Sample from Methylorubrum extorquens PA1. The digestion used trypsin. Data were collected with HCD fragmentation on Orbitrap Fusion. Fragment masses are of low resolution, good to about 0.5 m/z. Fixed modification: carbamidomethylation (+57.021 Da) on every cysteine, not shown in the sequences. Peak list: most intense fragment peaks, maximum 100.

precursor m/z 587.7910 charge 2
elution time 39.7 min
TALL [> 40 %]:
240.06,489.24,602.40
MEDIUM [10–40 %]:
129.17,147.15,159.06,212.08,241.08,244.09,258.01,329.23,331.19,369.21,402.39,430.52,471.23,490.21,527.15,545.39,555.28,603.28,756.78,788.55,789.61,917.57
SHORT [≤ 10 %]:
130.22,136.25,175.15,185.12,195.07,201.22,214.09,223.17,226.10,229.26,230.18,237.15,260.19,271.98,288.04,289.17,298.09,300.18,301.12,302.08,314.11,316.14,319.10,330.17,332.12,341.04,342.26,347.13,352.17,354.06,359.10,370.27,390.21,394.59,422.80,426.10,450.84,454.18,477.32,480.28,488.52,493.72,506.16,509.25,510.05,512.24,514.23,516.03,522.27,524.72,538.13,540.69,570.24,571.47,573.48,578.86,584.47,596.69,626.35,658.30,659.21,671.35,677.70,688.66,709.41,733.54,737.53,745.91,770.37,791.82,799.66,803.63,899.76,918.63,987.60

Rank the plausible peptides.
EQEWISASPK (0.99)

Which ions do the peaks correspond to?
147.15: y_1
244.09: y_2
331.19: y_3
402.39: y_4
489.24: y_5
602.40: y_6
788.55: y_7
917.57: y_8
258.01: b_2
129.17: y_1-H2O
471.23: y_5-H2O
584.47: y_6-H2O
240.06: b_2-H2O
369.21: b_3-H2O
555.28: b_4-H2O
359.10: a_3
545.39: a_4
159.06: imm W
490.21: y_5 isotope
603.28: y_6 isotope
789.61: y_7 isotope
918.63: y_8 isotope

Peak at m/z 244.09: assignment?
m/z 244.09, ion y_2, the last 2 residues (PK), charge 1+.

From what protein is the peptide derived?
Energy-dependent translational throttle protein EttA (ettA, A0A1S1P0Y7), residues 267 to 276.

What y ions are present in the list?
y1, y2, y3, y4, y5, y6, y7 and y8.

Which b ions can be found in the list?
b2.